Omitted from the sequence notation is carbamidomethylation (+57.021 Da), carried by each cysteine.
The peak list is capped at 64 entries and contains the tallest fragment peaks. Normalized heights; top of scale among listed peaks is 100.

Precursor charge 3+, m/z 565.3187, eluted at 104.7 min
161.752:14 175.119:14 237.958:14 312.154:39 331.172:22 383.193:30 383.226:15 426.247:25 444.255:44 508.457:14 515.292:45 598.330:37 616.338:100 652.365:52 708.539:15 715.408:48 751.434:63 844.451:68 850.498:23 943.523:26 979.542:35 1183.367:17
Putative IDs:
1. LPDVAGVVVEVTALS(-18.01)SR: 0.45
2. LPDVAGVVVEVTALSS(-18.01)R: 0.45
The site of the modification is ambiguous.
Protein match: Putative mechanosensitive ion channel MscS (mscS, A0A060HKT3) | Residues: 138-154 | Taxon: Nitrososphaera viennensis
Interpreted peaks (first sequence):
161.752 14 ?
175.119 14 y1
237.958 14 ?
312.154 39 internal-PDV
331.172 22 y3
383.193 30 internal-PDVA
383.226 15 ?
426.247 25 y4-H2O
444.255 44 y4
508.457 14 ?
515.292 45 y5
598.330 37 y6-H2O
616.338 100 y6
652.365 52 b7
708.539 15 ?
715.408 48 y7
751.434 63 b8
844.451 68 y8
850.498 23 b9
943.523 26 y9
979.542 35 b10
1183.367 17 ?

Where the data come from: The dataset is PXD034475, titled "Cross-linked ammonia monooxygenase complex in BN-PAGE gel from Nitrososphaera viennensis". Species: Nitrososphaera viennensis EN76. Recorded for this sample: strain: EN76; material: membrane protein complex (ammonia monooxygenase band); treatment: DSSO cross-linking; medium: freshwater medium with ammonium chloride and pyruvate, continuous culture; extract: DDM membrane extract, BN-PAGE band 7. Peptides were produced with trypsin as the protease. Fragmentation: HCD; instrument: Q Exactive HF.